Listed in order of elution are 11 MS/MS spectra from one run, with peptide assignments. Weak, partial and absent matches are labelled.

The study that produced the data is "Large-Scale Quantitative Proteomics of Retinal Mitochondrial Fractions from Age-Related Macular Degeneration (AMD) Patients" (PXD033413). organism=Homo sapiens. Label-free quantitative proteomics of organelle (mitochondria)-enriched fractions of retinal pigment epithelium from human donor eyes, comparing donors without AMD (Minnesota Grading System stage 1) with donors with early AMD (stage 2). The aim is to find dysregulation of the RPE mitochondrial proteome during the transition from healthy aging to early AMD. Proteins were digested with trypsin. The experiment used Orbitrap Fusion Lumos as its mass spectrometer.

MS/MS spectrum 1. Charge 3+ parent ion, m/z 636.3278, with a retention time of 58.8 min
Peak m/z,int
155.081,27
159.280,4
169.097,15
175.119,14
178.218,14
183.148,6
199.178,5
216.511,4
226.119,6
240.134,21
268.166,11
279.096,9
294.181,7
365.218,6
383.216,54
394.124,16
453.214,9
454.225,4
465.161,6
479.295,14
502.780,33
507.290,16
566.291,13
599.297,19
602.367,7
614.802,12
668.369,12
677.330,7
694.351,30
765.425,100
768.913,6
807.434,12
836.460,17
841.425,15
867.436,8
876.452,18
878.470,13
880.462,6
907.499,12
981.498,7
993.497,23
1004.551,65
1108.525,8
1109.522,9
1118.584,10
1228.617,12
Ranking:
#1 GPAGSPAHLHTGTFWLTR isolated at M+1: 0.90
Peak labels: 155.081 is b_2 | 876.452 is y_16++ | 175.119 is y_1 | 1118.584 is y_9 | 867.436 is y_16-H2O++ | 981.498 is y_8 | 880.462 is y_7 | 226.119 is b_3 | 768.913 is y_13++ | 454.225 is b_10-H2O++

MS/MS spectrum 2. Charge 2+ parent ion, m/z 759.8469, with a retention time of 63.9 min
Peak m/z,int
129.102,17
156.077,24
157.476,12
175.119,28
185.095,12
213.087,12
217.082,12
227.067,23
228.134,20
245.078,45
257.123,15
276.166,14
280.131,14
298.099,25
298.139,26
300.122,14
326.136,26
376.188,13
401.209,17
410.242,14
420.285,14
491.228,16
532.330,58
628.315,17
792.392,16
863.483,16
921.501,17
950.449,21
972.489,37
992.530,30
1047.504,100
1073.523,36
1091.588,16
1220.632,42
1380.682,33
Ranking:
#1 EDVQPGTGMLAYTH: 0.90
Peak labels: 1047.504 is y_10 | 245.078 is b_2 | 326.136 is b_3-H2O | 156.077 is y_1 | 227.067 is b_2-H2O | 950.449 is y_9 | 491.228 is y_4 | 257.123 is y_2 | 217.082 is a_2

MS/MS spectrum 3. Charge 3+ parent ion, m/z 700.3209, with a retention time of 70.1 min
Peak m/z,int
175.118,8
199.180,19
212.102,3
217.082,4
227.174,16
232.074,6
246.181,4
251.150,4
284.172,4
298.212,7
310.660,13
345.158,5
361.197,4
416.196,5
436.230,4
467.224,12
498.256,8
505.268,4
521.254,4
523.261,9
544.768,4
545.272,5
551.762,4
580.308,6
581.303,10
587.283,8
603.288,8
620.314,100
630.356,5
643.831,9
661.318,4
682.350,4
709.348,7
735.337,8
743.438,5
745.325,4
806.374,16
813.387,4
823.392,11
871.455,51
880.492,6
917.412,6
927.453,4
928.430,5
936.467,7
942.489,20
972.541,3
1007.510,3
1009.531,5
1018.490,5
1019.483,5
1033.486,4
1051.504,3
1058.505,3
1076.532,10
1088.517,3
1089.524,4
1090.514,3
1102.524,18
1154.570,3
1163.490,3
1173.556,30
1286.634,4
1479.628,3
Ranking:
#1 SELHIENLN(-nh3)MEADPGQYR: 0.75
Peak labels: 620.314 is y_5 | 806.374 is y_7 | 310.660 is y_5++ | 467.224 is b_4 | 823.392 is b_7 | 523.261 is y_4 | 735.337 is y_6 | 603.288 is y_5-NH3 | 175.118 is y_1 | 709.348 is b_6 | 936.467 is b_8 | 917.412 is y_8-H2O | 580.308 is b_5 | 1033.486 is b_9 | 217.082 is b_2 | 1163.490 is y_10 | 1479.628 is b_13

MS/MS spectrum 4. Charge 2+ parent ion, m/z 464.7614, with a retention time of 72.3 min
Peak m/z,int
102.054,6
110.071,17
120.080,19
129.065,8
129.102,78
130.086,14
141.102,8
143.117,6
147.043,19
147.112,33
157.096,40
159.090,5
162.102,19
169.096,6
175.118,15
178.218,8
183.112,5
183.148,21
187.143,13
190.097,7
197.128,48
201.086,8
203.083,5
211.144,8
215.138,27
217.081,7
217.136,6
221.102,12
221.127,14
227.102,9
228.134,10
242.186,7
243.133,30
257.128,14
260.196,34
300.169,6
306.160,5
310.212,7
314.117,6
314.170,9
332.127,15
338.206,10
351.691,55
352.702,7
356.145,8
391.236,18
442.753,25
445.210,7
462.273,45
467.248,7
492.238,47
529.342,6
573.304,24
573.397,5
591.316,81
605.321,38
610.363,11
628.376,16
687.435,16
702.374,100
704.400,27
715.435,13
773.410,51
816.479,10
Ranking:
#1 (pyro)-EIIEAMLK: 0.75
Peak labels: 591.316 is y_5 | 129.102 is y_1-H2O | 197.128 is a_2 | 462.273 is y_4 | 260.196 is y_2 | 147.112 is y_1 | 704.400 is y_6 | 573.304 is y_5-H2O | 391.236 is y_3 | 332.127 is int(EAM) | 130.086 is y_1-NH3 | 338.206 is b_3 | 314.170 is int(IEA) | 445.210 is int(IEAM) | 352.702 is y_6++ | 310.212 is a_3 | 242.186 is y_2-H2O | 467.248 is b_4 | 314.117 is int(EAM-H2O) | 102.054 is imm(E)

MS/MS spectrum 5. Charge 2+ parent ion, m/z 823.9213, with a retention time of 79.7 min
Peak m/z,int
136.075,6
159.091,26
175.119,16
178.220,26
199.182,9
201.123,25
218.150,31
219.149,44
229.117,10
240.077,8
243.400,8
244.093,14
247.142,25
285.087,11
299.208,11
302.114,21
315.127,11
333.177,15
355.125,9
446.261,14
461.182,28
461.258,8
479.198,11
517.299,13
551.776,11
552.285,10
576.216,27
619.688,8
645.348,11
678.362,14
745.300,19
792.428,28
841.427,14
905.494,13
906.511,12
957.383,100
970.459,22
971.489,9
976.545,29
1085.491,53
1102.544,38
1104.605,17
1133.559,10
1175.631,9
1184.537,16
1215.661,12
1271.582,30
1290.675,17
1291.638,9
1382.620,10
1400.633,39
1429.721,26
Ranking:
#1 VEQDAQALFQAGELK: 0.99
Peak labels: 976.545 is y_9 | 792.428 is y_7 | 201.123 is a_2 | 1104.605 is y_10 | 1290.675 is y_12 | 1184.537 is b_11-NH3 | 446.261 is y_4 | 905.494 is y_8 | 517.299 is y_5 | 645.348 is y_6 | 229.117 is b_2 | 1175.631 is y_11

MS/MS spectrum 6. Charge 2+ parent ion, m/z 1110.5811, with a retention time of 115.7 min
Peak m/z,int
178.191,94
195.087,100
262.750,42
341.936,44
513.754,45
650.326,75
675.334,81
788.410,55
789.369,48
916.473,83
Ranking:
#1 GHLDNISNNLLIGAINIEN(deam)GK: 0.70
#2 GHLDNISNNLLIGAIN(deam)IENGK: 0.15
Peak labels (best match): 195.087 is b_2 | 916.473 is y_9 | 675.334 is y_6 | 650.326 is b_6 | 788.410 is y_7

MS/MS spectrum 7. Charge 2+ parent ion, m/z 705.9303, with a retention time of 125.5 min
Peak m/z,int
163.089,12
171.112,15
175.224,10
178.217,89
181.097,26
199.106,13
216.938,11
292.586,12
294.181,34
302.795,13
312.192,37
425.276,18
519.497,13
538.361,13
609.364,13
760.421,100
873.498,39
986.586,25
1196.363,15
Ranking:
#1 PTILLLPGLTGTSK: 0.90
Peak labels: 760.421 is y_8 | 873.498 is y_9 | 312.192 is b_3 | 294.181 is b_3-H2O | 181.097 is b_2-H2O | 986.586 is y_10 | 425.276 is b_4 | 171.112 is a_2 | 538.361 is b_5 | 199.106 is b_2

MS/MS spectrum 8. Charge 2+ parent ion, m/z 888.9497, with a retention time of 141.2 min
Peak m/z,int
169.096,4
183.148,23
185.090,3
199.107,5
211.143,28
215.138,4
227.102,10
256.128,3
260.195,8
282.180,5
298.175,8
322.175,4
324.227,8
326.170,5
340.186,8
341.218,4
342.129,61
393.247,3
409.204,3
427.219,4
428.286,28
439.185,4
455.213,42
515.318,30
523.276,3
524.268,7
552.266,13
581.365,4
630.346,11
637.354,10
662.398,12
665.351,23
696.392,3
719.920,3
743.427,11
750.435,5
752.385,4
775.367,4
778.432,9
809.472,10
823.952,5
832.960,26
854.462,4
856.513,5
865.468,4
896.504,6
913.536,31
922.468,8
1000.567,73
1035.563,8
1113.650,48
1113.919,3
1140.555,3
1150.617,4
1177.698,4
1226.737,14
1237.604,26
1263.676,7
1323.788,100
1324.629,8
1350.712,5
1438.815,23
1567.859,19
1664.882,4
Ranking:
#1 ELPLSPAFFGED(-h2o)GIFR: 0.30
#2 ELPLSPAFFGE(-h2o)DGIFR: 0.05
Peak labels (best match): 1237.604 is y_11 | 637.354 is b_6 | 340.186 is b_3 | 1324.629 is y_12 | 775.367 is y_7 | 322.175 is b_3-H2O | 215.138 is a_2 | 1140.555 is y_10

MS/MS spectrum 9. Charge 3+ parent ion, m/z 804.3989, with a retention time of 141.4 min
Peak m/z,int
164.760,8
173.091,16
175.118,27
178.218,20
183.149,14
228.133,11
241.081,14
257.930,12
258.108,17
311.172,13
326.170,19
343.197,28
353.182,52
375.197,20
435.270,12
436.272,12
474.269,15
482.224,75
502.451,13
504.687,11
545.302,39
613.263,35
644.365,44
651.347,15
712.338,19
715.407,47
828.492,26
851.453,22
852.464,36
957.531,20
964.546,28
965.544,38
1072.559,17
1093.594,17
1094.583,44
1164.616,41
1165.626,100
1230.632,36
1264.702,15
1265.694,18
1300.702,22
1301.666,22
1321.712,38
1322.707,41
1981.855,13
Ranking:
#1 (pyro)-ELQEMVQAQAASGEELAVAVAER: 0.70
Peak labels: 482.224 is b_4 | 353.182 is b_3 | 715.407 is y_7 | 644.365 is y_6 | 545.302 is y_5 | 1230.632 is y_12 | 613.263 is b_5 | 175.118 is y_1 | 828.492 is y_8 | 1301.666 is y_13 | 957.531 is y_9 | 375.197 is y_3 | 712.338 is b_6 | 258.108 is int(QE) | 474.269 is y_4 | 228.133 is int(VQ)

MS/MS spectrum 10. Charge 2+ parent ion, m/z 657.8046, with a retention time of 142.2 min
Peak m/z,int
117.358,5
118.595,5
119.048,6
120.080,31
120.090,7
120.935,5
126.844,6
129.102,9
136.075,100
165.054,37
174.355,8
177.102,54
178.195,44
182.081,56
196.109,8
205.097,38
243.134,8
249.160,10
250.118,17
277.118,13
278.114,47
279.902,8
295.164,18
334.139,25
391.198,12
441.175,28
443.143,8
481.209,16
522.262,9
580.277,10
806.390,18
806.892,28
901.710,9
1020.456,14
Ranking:
#1 GFEFVYNYLY: 0.99
Peak labels: 136.075 is imm(Y) | 182.081 is y_1 | 177.102 is a_2 | 278.114 is int(YN) | 205.097 is b_2 | 120.080 is imm(F) | 441.175 is int(YNY) | 334.139 is b_3 | 295.164 is y_2 | 250.118 is int(YN-CO) | 481.209 is b_4 | 1020.456 is b_8 | 277.118 is int(FE) | 391.198 is int(NYL) | 580.277 is b_5

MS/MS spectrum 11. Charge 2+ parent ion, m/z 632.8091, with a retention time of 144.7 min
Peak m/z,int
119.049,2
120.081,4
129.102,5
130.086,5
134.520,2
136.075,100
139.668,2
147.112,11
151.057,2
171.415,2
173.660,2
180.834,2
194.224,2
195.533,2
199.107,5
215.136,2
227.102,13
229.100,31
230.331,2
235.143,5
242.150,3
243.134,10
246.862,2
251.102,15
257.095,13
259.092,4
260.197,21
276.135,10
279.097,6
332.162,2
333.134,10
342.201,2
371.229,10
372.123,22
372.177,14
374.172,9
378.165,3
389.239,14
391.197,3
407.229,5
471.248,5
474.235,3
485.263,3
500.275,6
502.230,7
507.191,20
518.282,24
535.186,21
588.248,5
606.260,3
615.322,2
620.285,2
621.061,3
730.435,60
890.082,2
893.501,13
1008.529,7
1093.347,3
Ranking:
#1 C(pyrocam)LDYVLEELK: 0.75
Peak labels: 136.075 is imm(Y) | 730.435 is y_6 | 229.100 is a_2 | 518.282 is y_4 | 372.123 is b_3 | 260.197 is y_2 | 535.186 is b_4 | 507.191 is a_4 | 251.102 is int(DY-CO) | 372.177 is int(LEE) | 389.239 is y_3 | 257.095 is b_2 | 893.501 is y_7 | 147.112 is y_1 | 243.134 is int(LE) | 371.229 is y_3-H2O | 1008.529 is y_8 | 279.097 is int(DY) | 500.275 is y_4-H2O | 129.102 is y_1-H2O | 471.248 is int(VLEE) | 130.086 is y_1-NH3 | 259.092 is int(EE) | 485.263 is int(LEEL) | 378.165 is int(DYV) | 342.201 is int(VLE)